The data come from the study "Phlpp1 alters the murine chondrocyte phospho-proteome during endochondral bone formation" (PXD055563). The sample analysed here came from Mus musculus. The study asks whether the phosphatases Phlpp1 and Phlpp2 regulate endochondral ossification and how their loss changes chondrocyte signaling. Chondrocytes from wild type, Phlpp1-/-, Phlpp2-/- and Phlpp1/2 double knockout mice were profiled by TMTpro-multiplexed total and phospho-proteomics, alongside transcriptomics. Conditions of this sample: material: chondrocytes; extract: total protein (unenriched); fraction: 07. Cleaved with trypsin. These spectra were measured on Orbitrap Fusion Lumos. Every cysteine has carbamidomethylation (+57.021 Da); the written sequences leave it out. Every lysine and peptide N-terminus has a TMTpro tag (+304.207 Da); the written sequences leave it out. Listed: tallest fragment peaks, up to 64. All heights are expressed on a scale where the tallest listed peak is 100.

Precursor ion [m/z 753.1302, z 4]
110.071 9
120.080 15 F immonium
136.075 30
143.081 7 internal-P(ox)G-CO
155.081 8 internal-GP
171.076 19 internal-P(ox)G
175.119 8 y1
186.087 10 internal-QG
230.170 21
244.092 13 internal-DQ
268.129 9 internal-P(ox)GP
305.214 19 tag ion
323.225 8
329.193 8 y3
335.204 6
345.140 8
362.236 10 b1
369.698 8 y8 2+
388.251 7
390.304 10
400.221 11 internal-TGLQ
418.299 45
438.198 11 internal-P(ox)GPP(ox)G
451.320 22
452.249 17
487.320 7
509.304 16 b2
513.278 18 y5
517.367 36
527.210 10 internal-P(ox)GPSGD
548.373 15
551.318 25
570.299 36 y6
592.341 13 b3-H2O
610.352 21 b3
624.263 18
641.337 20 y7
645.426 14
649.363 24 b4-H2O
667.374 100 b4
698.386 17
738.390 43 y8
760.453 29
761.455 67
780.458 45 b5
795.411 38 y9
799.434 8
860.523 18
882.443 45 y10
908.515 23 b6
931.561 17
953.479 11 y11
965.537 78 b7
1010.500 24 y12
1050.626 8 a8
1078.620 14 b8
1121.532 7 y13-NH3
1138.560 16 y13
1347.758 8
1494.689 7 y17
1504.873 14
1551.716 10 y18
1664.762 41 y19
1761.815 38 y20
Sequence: GFTGLQGLP(ox)GPP(ox)GPSGDQGASGPAGPSGPR
ID confidence: leaning, 65%
Alternatives: none of these, doubtful, 35%
Precursor neutral mass: 3008.492 Da